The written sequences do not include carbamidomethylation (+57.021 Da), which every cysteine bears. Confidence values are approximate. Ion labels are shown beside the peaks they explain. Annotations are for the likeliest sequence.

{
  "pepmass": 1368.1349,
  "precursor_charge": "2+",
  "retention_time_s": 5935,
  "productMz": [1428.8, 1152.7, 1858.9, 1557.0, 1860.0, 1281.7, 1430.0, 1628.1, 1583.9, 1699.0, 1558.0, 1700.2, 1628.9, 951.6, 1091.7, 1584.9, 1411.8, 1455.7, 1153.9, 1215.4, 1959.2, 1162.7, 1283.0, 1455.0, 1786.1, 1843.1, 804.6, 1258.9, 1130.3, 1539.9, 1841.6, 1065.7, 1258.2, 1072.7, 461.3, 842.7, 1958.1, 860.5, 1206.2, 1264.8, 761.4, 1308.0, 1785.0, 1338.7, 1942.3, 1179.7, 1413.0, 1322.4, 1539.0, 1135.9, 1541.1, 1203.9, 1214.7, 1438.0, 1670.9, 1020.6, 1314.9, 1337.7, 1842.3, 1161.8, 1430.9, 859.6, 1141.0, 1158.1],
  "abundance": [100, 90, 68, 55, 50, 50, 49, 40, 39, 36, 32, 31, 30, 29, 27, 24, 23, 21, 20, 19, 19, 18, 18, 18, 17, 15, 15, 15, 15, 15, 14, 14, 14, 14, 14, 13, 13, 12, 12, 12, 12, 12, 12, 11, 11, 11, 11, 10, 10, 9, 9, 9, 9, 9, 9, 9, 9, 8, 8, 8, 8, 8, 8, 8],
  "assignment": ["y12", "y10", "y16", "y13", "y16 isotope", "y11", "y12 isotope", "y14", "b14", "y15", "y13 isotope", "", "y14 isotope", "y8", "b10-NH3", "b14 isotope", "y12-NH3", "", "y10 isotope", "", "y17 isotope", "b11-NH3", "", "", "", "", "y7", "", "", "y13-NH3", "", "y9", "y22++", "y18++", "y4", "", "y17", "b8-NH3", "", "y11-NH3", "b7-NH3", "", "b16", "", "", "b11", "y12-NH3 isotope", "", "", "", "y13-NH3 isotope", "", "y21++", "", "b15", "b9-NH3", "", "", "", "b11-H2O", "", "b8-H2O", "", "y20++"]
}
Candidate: GYSLGNWVCAAKFESNFNTQATNR
Confidence: 99%
Elemental formula: C119H175N35O38S
Calculated mass: 2734.2558 Da
Error: -0.2 ppm
Share of listed intensity explained: 76%
Bonds covered: 16 of 23
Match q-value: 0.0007
Protein: Lysozyme C (LYZ, P00698)
Position in protein: 40-63
Taxon: Gallus gallus
Measured neutral mass: 2734.255 Da

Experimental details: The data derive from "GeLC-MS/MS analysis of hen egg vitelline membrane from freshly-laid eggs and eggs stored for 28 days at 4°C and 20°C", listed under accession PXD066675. organism=Gallus gallus. Recorded for this sample: strain: Lohmann Tradition laying hens; material: egg vitelline membrane; time: 28 days storage; treatment: storage at 20 °C. The digestion used trypsin. Instrument = LTQ Orbitrap Velos. Fragment tolerance: 0.5 m/z.